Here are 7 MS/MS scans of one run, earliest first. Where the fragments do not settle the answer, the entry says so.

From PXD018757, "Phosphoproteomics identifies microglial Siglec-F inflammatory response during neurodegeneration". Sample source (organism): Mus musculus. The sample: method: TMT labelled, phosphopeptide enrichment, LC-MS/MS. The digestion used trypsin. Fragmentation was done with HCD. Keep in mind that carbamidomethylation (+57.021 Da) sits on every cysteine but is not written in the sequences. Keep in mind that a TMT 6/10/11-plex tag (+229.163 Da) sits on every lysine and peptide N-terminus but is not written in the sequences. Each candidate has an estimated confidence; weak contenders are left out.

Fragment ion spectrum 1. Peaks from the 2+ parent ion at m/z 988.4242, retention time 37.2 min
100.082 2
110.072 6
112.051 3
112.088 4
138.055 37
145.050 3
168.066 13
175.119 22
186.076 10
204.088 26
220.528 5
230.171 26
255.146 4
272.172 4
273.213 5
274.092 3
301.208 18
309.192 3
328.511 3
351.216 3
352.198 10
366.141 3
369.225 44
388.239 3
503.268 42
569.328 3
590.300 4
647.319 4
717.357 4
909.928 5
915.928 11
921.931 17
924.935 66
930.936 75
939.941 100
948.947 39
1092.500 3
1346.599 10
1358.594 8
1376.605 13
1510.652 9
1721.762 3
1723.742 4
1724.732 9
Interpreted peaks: y1 (175.119) | y2 (272.172) | y3 (369.225) | y7 (717.357) | b1 (301.208) | b2 (388.239) | b3 (503.268) | b4 (590.300) | b5 (647.319) | b10 (1092.500) | y2-NH3 (255.146) | y3-H2O (351.216) | y3-NH3 (352.198) | a1 (273.213) | immonium R-NH3 (112.088) | whole tag (230.171)
Best hit: ASDSGPSSSSS(+79.97)SSSSPPR
How sure: tentative, 40%
Also possible: ASDSGPSSSSSSSSS(+79.97)PPR, doubtful, 25%; ASDSGPSS(+79.97)SSSSSSSPPR, doubtful, 5%
The doubt is over which residue is modified.

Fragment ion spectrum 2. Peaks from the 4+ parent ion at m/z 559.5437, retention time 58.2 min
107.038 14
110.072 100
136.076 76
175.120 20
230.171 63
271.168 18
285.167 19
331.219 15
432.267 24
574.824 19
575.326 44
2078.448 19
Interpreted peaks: y1 (175.120) | b1 (331.219) | b2 (432.267) | b3++ (285.167) | y8-H3PO4++ (574.824) | immonium H (110.072) | immonium Y (136.076) | whole tag (230.171)
Best hit: TTHYGSLPQKS(+79.97)QHGR
How sure: leaning, 75%
Also possible: TTHY(+79.97)GSLPQKSQHGR, doubtful, 5%; TTHYGS(+79.97)LPQKSQHGR, doubtful, 5%
The doubt is over which residue is modified.
Source protein: Myelin basic protein (Mbp, P04370)

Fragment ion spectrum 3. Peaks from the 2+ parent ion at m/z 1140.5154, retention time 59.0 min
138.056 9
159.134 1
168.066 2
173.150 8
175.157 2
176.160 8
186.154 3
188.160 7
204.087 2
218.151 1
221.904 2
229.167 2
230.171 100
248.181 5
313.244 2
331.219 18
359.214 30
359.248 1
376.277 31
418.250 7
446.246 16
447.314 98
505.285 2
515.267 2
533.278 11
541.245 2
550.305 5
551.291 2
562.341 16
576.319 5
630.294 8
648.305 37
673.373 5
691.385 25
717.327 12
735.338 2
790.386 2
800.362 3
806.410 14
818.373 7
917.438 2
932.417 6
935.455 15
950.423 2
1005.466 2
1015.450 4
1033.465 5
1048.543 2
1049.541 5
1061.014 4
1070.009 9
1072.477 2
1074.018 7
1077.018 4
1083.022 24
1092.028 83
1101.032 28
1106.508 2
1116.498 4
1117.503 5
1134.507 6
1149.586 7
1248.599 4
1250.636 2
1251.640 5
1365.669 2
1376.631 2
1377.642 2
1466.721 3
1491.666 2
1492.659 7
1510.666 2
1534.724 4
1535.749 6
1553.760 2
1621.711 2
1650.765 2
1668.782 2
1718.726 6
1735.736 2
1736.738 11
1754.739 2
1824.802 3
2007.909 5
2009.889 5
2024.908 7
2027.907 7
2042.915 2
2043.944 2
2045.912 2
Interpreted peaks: y1 (376.277) | y2 (447.314) | y3 (562.341) | y4 (691.385) | y5 (806.410) | y6 (935.455) | y7 (1048.543) | y8 (1149.586) | y9 (1250.636) | b1 (359.214) | b2 (446.246) | b3 (533.278) | b4 (648.305) | b5 (735.338) | y1-NH3 (359.248) | y4-H2O (673.373) | y6-H2O (917.438) | b3-H2O (515.267) | b4-H2O (630.294) | b5-H2O (717.327) | b6-H3PO4 (818.373) | b7-H3PO4 (932.417) | b8-H3PO4 (1033.465) | b9-H3PO4 (1134.507) | b11-H3PO4 (1376.631) | b12-H3PO4 (1491.666) | b14-H3PO4 (1735.736) | a1 (331.219) | a2 (418.250) | a3 (505.285) | whole tag (230.171) | b11-H3PO4 isotope (1377.642)
Best hit: ESSDST(+79.97)NTTIEDEDAK
How sure: leaning, 75%
Also possible: ESSDSTNT(+79.97)TIEDEDAK, doubtful, 15%
The doubt is over which residue is modified.
Source protein: Calcium/calmodulin-dependent protein kinase type II subunit beta (Camk2b, P28652)

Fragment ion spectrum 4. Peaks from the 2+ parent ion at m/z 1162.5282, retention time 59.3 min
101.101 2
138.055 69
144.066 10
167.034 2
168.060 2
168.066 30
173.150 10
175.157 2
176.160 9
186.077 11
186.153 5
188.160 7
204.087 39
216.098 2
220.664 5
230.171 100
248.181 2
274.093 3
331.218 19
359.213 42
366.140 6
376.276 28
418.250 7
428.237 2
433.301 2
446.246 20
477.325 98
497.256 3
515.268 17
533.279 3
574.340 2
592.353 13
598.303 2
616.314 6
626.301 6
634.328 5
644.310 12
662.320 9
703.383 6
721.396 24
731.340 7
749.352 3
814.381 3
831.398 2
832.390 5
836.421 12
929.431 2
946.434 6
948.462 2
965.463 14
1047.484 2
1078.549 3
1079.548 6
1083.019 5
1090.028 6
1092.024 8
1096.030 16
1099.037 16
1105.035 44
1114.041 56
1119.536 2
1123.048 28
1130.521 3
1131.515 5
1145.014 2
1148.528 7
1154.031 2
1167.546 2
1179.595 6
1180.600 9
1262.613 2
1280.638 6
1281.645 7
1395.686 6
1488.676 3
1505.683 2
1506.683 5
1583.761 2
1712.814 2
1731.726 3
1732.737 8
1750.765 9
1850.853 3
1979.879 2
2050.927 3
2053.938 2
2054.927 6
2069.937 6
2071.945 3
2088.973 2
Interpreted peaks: y1 (376.276) | y2 (477.325) | y3 (592.353) | y4 (721.396) | y5 (836.421) | y6 (965.463) | y7 (1078.549) | y8 (1179.595) | y9 (1280.638) | b1 (359.213) | b2 (446.246) | b3 (533.279) | b4 (662.320) | b5 (749.352) | y3-H2O (574.340) | y4-H2O (703.383) | b2-H2O (428.237) | b3-H2O (515.268) | b4-H2O (644.310) | b5-H2O (731.340) | b6-H3PO4 (832.390) | b7-H3PO4 (946.434) | b8-H3PO4 (1047.484) | b9-H3PO4 (1148.528) | b12-H3PO4 (1505.683) | a1 (331.218) | a2 (418.250) | a4 (634.328) | whole tag (230.171) | y9 isotope (1281.645)
Best hit: ESSEST(+79.97)NTTIEDEDTK
How sure: leaning, 80%
Also possible: ESSES(+79.97)TNTTIEDEDTK, doubtful, 15%
The doubt is over which residue is modified.
Source protein: Calcium/calmodulin-dependent protein kinase type II subunit alpha (Camk2a, P11798)

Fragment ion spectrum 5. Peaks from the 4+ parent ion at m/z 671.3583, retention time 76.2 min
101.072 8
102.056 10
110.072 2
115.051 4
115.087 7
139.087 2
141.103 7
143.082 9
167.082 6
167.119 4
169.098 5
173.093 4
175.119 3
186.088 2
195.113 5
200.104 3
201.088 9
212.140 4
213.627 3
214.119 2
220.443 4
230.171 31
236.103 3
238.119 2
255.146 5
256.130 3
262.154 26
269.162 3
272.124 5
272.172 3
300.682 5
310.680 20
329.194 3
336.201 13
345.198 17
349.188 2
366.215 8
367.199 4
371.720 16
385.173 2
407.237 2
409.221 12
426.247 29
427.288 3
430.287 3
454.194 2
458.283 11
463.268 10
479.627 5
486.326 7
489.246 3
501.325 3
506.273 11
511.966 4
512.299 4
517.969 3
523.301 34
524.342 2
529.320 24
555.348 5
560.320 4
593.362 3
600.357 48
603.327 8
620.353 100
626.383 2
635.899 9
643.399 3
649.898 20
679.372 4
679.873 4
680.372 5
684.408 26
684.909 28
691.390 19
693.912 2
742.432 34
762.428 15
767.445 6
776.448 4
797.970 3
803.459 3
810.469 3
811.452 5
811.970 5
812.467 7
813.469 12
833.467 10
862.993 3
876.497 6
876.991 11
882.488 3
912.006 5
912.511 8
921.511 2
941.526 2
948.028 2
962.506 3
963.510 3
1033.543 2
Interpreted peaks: y1 (175.119) | y2 (272.172) | y3 (329.194) | y4 (426.247) | y4++ (213.627) | y5 (523.301) | y5++ (262.154) | y6 (620.353) | y6++ (310.680) | y7 (691.390) | y8 (762.428) | y9 (833.467) | y10 (962.506) | y11 (1033.543) | b1 (345.198) | b2 (458.283) | b3 (529.320) | b4 (600.357) | b6 (742.432) | b7 (813.469) | b8 (941.526) | b9++ (649.898) | y2-NH3 (255.146) | y4-NH3 (409.221) | y5-NH3 (506.273) | y6-NH3 (603.327) | b10-H3PO4++ (684.408) | b12-H3PO4++ (776.448) | b13-H3PO4++ (811.970) | b14-H3PO4++ (876.497) | b15-H3PO4++ (912.006) | a2 (430.287) | a3 (501.325) | int. AA-CO (115.087) | int. AP-CO (141.103) | int. AA (143.082) | int. PP-CO (167.119) | int. AP (169.098) | int. AE-CO (173.093) | int. PP (195.113) | int. AQ (200.104) | int. AE (201.088) | int. AAA (214.119) | int. PSA-H2O (238.119) | int. PSA (256.130) | int. AEA (272.124) | int. PPPG (349.188) | int. PSAE (385.173) | int. QK (486.326) | immonium Q (101.072) | immonium E (102.056) | whole tag (230.171) | b10-H3PO4++ isotope (684.909) | b13-H3PO4++ isotope (812.467) | b14-H3PO4++ isotope (876.991) | b15-H3PO4++ isotope (912.511) | y10 isotope (963.510)
Best hit: DLAAAAAQKS(+79.97)PSAEAAAPPPGPR
How sure: fairly confident, 95%
Formula: C108[13C]8H191N30[15N]2O38P | Source protein: G protein-regulated inducer of neurite outgrowth 1 (Gprin1, Q3UNH4)

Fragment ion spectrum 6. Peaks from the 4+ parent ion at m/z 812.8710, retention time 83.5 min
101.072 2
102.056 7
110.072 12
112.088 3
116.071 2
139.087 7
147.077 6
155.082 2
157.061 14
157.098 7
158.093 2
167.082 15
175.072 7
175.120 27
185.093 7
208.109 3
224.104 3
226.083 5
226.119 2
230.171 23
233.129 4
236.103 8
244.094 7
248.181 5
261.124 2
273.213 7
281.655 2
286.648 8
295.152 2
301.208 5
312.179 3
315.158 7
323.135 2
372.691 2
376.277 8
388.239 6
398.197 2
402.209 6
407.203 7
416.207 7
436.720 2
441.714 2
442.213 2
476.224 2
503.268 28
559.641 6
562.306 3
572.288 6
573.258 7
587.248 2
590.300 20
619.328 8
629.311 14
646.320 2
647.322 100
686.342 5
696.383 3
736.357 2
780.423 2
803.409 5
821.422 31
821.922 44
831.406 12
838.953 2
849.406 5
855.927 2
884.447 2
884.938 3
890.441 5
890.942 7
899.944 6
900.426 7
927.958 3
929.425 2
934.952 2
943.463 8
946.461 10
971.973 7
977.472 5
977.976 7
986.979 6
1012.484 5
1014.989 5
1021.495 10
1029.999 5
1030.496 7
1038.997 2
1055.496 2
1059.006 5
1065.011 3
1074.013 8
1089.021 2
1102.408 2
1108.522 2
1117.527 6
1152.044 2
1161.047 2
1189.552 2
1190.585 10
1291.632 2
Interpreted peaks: y1 (175.120) | y2 (312.179) | y4 (573.258) | y5 (686.342) | y6 (849.406) | y7 (946.461) | y9 (1190.585) | y10 (1291.632) | y10++ (646.320) | y13++ (821.422) | b1 (301.208) | b2 (388.239) | b3 (503.268) | b4 (590.300) | b5 (647.322) | b7 (831.406) | y1-NH3 (158.093) | y2-NH3 (295.152) | y7-NH3 (929.425) | y14-H3PO4++ (855.927) | y18-H3PO4++ (1029.999) | b4-H2O (572.288) | b5-H2O (629.311) | b8-H2O (900.426) | a1 (273.213) | a4 (562.306) | a5 (619.328) | a7 (803.409) | int. SS-CO (147.077) | int. GP (155.082) | int. SS-H2O (157.061) | int. PS-CO (157.098) | int. PS-H2O (167.082) | int. SS (175.072) | int. PS (185.093) | int. PY-CO (233.129) | int. PY (261.124) | int. PPRTPF (696.383) | immonium H (110.072) | immonium R-NH3 (112.088) | whole tag (230.171) | y13++ isotope (821.922) | y18-H3PO4++ isotope (1030.496)
Best hit: ASDSGPSSSSSSSSS(+79.97)PPRTPFPYITCHR
How sure: leaning, 65%
Also possible: ASDSGPSS(+79.97)SSSSSSSPPRTPFPYITCHR, doubtful, 5%
The doubt is over which residue is modified.

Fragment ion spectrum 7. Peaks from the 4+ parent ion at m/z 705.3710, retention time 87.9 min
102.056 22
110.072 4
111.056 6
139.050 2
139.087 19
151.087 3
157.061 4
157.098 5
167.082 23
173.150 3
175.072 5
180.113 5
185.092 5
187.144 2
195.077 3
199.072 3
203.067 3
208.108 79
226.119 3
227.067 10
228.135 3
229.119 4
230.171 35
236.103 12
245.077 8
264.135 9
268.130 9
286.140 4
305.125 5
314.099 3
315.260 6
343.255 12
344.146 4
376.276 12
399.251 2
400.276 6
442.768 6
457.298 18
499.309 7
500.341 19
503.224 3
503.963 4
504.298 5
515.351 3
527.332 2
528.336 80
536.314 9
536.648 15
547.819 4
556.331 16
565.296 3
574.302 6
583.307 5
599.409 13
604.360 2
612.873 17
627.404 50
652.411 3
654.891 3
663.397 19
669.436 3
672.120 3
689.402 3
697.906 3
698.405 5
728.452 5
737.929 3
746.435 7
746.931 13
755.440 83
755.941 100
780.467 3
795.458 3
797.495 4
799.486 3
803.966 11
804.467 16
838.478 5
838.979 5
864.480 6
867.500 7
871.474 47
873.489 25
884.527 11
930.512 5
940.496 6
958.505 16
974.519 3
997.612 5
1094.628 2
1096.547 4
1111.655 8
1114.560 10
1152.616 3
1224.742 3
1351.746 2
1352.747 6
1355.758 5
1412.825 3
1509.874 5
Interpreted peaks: y1 (376.276) | y3 (669.436) | y5 (797.495) | y5++ (399.251) | y6 (884.527) | y6++ (442.768) | y7 (997.612) | y7++ (499.309) | y8 (1111.655) | y8++ (556.331) | y9 (1224.742) | y9++ (612.873) | y10++ (663.397) | y11 (1412.825) | y12 (1509.874) | y12++ (755.440) | y12+++ (503.963) | y13++ (803.966) | y13+++ (536.314) | b1 (343.255) | b2 (400.276) | b3 (457.298) | b4 (528.336) | b5 (627.404) | b7 (871.474) | b8 (958.505) | y2-NH3 (515.351) | y3-NH3 (652.411) | y5-NH3 (780.467) | y6-NH3 (867.500) | y8-NH3 (1094.628) | y8-NH3++ (547.819) | y9-NH3++ (604.360) | y10-NH3++ (654.891) | y11-H2O++ (697.906) | y11-NH3++ (698.405) | y12-H2O++ (746.435) | y12-NH3++ (746.931) | y13-NH3++ (795.458) | y14-H3PO4++ (838.478) | b8-H2O (940.496) | b10-H3PO4 (1114.560) | a1 (315.260) | a4 (500.341) | a5 (599.409) | a8 (930.512) | int. SS-H2O (157.061) | int. PS-CO (157.098) | int. PS-H2O (167.082) | int. SS (175.072) | int. PS (185.092) | int. DS (203.067) | int. ED-H2O (227.067) | int. LN (228.135) | int. VE (229.119) | int. ED (245.077) | int. PST-H2O (268.130) | int. PST (286.140) | int. VED (344.146) | immonium E (102.056) | immonium H (110.072) | whole tag (230.171) | y12+++ isotope (504.298) | y13+++ isotope (536.648) | y12++ isotope (755.941) | y13++ isotope (804.467) | y14-H3PO4++ isotope (838.979)
Best hit: LGGAVEDSSS(+79.97)PPSTLNLSGAHRK
How sure: confident, 98%
Formula: C111[13C]8H199N32[15N]2O42P | Source protein: Caytaxin (Atcay, Q8BHE3)